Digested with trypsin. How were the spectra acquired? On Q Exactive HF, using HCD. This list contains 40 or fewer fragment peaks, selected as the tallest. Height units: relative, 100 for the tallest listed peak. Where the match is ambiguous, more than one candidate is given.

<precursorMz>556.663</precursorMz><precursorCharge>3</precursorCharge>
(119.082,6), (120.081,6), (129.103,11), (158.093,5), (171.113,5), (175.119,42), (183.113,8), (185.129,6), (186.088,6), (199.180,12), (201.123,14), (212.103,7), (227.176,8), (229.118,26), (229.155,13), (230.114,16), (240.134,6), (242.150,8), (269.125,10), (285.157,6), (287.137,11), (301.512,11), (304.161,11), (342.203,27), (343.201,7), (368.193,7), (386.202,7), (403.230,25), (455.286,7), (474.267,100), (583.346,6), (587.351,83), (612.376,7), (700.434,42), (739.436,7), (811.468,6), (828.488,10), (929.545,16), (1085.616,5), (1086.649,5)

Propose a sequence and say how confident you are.
1. LDLLQGVTQLIAVER (99%)

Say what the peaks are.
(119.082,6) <?>, (120.081,6) <?>, (129.103,11) <?>, (158.093,5) <y1-NH3>, (171.113,5) <int. AV>, (175.119,42) <y1>, (183.113,8) <?>, (185.129,6) <int. IA>, (186.088,6) <int. QG>, (199.180,12) <int. LL-CO>, (201.123,14) <a2>, (212.103,7) <int. TQ-H2O>, (227.176,8) <int. LL>, (229.118,26) <b2>, (229.155,13) <?>, (230.114,16) <int. TQ>, (240.134,6) <?>, (242.150,8) <int. LQ>, (269.125,10) <?>, (285.157,6) <int. QGV>, (287.137,11) <y2-NH3>, (301.512,11) <?>, (304.161,11) <y2>, (342.203,27) <b3>, (343.201,7) <?>, (368.193,7) <?>, (386.202,7) <y3-NH3>, (403.230,25) <y3>, (455.286,7) <b4>, (474.267,100) <y4>, (583.346,6) <b5>, (587.351,83) <y5>, (612.376,7) <?>, (700.434,42) <y6>, (739.436,7) <b7>, (811.468,6) <y7-NH3>, (828.488,10) <y7>, (929.545,16) <y8>, (1085.616,5) <?>, (1086.649,5) <?>

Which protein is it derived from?
PucR family transcriptional regulator ligand-binding domain-containing protein (OGH68_29870, A0ABY6II75), residues 258 to 272.